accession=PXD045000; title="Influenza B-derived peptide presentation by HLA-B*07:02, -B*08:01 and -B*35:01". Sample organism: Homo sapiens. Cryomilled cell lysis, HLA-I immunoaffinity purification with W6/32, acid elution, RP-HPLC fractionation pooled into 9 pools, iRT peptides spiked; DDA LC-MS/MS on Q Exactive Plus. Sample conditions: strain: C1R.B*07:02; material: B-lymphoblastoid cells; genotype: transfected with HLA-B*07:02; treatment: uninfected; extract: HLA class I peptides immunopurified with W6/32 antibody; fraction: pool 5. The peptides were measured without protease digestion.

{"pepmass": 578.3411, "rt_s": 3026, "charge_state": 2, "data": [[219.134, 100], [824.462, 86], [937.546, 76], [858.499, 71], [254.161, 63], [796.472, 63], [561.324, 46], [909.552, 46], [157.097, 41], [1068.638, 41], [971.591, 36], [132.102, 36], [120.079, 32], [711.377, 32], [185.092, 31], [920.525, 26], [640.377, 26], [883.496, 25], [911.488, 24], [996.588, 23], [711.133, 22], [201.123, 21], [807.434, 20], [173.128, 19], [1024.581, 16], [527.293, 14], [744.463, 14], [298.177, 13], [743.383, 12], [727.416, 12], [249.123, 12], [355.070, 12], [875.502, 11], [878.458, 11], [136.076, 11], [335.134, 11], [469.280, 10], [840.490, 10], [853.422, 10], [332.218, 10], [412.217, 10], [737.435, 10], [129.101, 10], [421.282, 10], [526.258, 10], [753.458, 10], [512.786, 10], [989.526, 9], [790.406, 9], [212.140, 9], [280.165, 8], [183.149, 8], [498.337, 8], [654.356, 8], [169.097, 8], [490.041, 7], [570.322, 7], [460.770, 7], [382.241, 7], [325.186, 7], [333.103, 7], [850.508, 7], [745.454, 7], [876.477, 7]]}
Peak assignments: y1 132.102 | y2 219.134 | y3 332.218 | y7 744.463 | y8 858.499 | y9 971.591 | y10 1068.638 | b2 185.092 | b3 298.177 | b4 412.217 | b5 526.258 | b6 654.356 | b7 711.377 | b8 824.462 | b9 937.546 | b9^2+ 469.280 | b10 1024.581 | b10^2+ 512.786 | y2-H2O 201.123 | y8-H2O 840.490 | b3-H2O 280.165 | b8-NH3 807.434 | b9-NH3 920.525 | b9-NH3^2+ 460.770 | a2 157.097 | a8 796.472 | a9 909.552 | a10 996.588 | int(PLN) 325.186
Putative IDs:
1. SPLNNKGILSL	99%
Molecular formula: C51H90N14O16; Theoretical neutral mass: 1154.6659 Da; Mass error: +1.5 ppm; Matched intensity: 63%; From protein: E3 SUMO-protein ligase PIAS1 (PIAS1, O75925); Position in protein: 488-498; Observed mass: 1154.668 Da; Stretches of unproven order: none